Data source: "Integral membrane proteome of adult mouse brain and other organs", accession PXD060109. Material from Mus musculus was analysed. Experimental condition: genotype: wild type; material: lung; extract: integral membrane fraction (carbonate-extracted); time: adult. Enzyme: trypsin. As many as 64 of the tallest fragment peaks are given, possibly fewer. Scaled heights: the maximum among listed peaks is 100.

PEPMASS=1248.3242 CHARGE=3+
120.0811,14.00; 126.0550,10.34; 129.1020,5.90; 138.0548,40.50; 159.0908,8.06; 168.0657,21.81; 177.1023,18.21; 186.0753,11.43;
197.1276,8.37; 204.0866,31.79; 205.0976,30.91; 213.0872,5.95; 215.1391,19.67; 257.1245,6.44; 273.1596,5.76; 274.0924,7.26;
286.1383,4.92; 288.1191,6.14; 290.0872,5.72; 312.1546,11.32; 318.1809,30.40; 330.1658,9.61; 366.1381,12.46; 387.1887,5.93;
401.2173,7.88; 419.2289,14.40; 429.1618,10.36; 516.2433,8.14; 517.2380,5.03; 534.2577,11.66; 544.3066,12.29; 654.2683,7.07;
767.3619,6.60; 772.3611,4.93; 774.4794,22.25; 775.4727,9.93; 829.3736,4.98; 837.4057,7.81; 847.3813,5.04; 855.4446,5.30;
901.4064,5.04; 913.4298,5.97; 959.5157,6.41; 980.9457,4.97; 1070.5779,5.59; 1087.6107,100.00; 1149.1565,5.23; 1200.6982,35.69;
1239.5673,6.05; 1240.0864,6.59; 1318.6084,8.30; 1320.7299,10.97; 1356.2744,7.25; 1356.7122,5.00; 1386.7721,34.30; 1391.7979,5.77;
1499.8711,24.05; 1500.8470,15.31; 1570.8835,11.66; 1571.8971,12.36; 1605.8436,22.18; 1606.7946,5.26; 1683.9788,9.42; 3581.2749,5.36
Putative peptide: GFLTDPDTDAATIQQVSEAVLALWLPTDSATVLRK - 45% / GFLTDPDTDAATIQQVSEAVLAIWLPTDSATVLRK - 45%
Leucine and isoleucine cannot be told apart here.
Ion assignments under the best match: imm(F) = 120.0811; y1-H2O = 129.1020; imm(W) = 159.0908; a2 = 177.1023; LT-H2O internal = 197.1276; b2 = 205.0976; DP internal = 213.0872; LT internal = 215.1391; QQ internal = 257.1245; TDA internal = 288.1191; LTD-H2O internal = 312.1546; b3 = 318.1809; LTD internal = 330.1658; VSEA internal = 387.1887; b4-H2O = 401.2173; b4 = 419.2289; TDPD internal = 429.1618; b5-H2O = 516.2433; b5 = 534.2577; y10 2+ = 544.3066; y7 = 774.4794; b8-H2O = 829.3736; b8 = 847.3813; y10-NH3 = 1070.5779; y10 = 1087.6107; y21 2+ = 1149.1565; y11 = 1200.6982; b13 = 1318.6084; y12 = 1386.7721; y13 = 1499.8711; y14 = 1570.8835; y14 isotope = 1571.8971; y15 = 1683.9788